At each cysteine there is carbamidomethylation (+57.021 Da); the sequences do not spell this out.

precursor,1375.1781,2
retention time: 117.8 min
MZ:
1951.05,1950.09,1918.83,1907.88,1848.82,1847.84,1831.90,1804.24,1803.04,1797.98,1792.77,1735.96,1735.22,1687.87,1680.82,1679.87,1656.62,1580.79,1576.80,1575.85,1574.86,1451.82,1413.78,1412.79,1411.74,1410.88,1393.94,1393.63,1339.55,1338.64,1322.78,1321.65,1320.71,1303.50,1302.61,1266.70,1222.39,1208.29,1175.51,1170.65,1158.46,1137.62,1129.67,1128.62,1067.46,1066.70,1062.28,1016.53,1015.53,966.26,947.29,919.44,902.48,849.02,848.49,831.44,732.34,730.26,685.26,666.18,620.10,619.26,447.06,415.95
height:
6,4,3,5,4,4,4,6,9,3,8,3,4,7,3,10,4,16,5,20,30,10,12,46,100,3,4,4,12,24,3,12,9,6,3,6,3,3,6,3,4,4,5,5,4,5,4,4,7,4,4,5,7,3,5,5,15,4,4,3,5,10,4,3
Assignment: VTALDNADFDLYPGEILAVIGDN[Deamidated]GAGK (prob. 0.90)
Elemental formula: C122H189N29O43
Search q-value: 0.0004
Order not fixed by the main ion series: V1-A7, P13-E15, G21-K27
Fragment annotation: 619.26 y7; 732.34 y8; 831.44 y9; 902.48 y10; 1015.53 y11; 1128.62 y12; 1411.74 y15; 1574.86 y16; 1687.87 y17; 1803.04 y18; 1950.09 y19; 685.26 b7; 1175.51 b11; 1338.64 b12; 1847.84 b17; 1918.83 b18; 1393.63 y15-H2O; 1158.46 b11-NH3; 1320.71 b12-H2O; 1321.65 b12-NH3; 919.44 a9; 620.10 y7 isotope; 1016.53 y11 isotope; 1129.67 y12 isotope; 1322.78 b12-NH3 isotope; 1339.55 b12 isotope; 1412.79 y15 isotope; 1575.85 y16 isotope; 1848.82 b17 isotope; 1951.05 y19 isotope

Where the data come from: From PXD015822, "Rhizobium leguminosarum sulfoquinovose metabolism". Material from Rhizobium cf. leguminosarum was analysed. Sample conditions: material: whole cell lysate; treatment: sulfoquinovose. Peptides were produced with trypsin as the protease. How were the spectra acquired? On LTQ Orbitrap Elite, using CID. The fragment scans are low resolution (about ±0.5 m/z).